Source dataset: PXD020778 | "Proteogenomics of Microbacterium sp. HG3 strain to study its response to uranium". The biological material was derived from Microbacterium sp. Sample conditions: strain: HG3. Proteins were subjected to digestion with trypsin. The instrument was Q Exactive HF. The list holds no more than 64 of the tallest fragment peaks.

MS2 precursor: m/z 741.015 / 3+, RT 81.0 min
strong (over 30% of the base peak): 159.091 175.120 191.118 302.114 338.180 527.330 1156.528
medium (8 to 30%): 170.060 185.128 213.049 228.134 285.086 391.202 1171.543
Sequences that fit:
1. WDLYVQIM(+15.99)PYDEAKDYR (prob. 0.90)
Modified residues: oxidation on M8; Molecular formula: C102H145N23O31S; Theoretical neutral mass: 2220.0198 Da; Intensity explained: 70%
Fragment matches: 159.091 is imm. W, 175.120 is y1, 228.134 is int(VQ), 302.114 is b2, 338.180 is y2, 391.202 is y6²⁺, 1156.528 is y9